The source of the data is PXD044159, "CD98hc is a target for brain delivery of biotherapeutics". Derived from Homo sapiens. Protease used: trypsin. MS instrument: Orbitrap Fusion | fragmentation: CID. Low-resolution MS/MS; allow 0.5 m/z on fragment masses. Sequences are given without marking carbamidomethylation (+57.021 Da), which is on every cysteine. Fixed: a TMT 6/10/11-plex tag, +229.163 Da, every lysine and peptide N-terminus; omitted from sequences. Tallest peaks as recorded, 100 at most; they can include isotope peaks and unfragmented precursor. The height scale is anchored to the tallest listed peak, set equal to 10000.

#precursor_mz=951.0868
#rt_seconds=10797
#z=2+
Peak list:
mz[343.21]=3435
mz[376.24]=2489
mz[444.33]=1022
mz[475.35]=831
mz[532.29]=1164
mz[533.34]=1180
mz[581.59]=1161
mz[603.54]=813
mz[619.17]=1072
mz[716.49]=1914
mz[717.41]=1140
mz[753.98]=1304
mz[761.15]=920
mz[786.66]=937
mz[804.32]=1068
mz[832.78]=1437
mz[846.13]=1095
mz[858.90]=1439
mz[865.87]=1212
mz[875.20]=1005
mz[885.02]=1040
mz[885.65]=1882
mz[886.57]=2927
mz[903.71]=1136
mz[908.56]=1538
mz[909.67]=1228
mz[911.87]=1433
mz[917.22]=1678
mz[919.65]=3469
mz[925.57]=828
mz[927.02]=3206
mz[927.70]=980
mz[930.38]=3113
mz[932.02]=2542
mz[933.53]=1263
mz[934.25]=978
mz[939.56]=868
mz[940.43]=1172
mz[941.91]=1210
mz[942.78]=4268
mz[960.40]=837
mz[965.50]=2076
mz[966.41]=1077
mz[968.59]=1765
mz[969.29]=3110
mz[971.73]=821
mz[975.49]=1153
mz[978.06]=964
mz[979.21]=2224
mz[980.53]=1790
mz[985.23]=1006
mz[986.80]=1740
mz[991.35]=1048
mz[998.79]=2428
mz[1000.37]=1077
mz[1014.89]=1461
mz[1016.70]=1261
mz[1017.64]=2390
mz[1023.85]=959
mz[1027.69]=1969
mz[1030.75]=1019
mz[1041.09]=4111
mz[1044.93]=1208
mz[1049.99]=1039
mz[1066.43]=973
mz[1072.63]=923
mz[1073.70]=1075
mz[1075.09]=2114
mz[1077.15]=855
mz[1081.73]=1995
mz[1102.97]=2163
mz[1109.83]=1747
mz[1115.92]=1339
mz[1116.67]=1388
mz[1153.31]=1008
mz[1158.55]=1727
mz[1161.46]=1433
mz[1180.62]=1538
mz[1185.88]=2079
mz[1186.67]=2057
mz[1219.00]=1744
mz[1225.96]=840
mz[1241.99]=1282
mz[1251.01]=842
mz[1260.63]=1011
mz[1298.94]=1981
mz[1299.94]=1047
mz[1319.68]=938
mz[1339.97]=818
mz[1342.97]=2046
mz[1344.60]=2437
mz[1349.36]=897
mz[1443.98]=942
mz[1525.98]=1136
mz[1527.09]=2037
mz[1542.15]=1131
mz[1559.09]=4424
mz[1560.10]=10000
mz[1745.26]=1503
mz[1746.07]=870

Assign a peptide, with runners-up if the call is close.
LPFQAVTAQLAGVK
Confidence: 0.99

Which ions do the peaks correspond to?
b1: 343.21
y1: 376.24
y2: 475.35
y3: 532.29
y4: 603.54
y5: 716.49
y5 isotope: 717.41
b5: 786.66
b6: 885.65
b7-H2O: 968.59
b7: 986.80
y8: 1016.70
y9: 1115.92
b9: 1185.88
b10: 1298.94
b10 isotope: 1299.94
b13: 1525.98
y13: 1559.09

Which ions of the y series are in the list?
y1, y2, y3, y4, y5, y8, y9 and y13.

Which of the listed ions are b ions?
b1, b5, b6, b7, b9, b10 and b13.

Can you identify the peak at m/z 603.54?
You are looking at y4 at m/z 603.54, which corresponds to the last 4 residues (AGVK), charge 1+.

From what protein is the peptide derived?
Tudor domain-containing protein 7 (TDRD7, Q8NHU6), residues 1015 to 1028.